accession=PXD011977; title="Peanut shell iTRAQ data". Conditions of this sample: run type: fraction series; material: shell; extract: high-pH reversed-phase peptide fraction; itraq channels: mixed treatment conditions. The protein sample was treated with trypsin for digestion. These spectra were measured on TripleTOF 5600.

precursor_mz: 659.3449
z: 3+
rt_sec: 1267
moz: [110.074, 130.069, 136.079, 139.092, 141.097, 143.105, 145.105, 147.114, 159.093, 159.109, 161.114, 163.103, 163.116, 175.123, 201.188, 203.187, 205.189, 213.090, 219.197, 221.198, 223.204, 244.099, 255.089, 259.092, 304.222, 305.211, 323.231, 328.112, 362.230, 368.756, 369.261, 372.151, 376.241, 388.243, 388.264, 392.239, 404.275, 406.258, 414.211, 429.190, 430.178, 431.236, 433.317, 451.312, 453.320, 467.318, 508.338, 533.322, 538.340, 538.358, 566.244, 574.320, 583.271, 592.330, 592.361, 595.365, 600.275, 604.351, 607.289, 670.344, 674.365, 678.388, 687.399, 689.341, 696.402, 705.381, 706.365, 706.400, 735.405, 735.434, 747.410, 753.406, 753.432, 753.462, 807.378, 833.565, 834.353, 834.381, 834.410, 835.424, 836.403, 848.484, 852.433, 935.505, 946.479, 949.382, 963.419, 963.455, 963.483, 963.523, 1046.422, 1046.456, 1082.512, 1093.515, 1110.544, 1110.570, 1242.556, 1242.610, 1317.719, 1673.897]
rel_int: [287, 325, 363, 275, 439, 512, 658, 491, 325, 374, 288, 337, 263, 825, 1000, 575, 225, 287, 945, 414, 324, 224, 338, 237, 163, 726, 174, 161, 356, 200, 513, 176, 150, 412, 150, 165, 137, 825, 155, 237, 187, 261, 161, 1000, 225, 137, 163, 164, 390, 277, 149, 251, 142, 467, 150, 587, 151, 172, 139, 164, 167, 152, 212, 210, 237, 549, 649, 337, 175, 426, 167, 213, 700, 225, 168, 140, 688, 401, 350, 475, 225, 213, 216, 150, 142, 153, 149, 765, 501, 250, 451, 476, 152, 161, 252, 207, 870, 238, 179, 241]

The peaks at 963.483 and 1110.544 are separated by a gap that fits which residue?
The separation is 147.061, consistent with phenylalanine (F) at residue mass 147.068.

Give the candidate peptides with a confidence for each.
- (+304.21)-TWNEQFLGTGSK(+304.21) (0.99)

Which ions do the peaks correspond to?
159.093: imm(W)
305.211: intact tag
406.258: b(1)
451.312: y(1)
538.358: y(2)
574.320: b(2)-H2O
592.330: b(2)
595.365: y(3)
678.388: a(3)
689.341: b(3)-NH3
696.402: y(4)
706.365: b(3)
735.434: y(5)-H2O
753.432: y(5)
835.424: b(4)
963.483: b(5)
1093.515: b(6)-NH3
1110.544: b(6)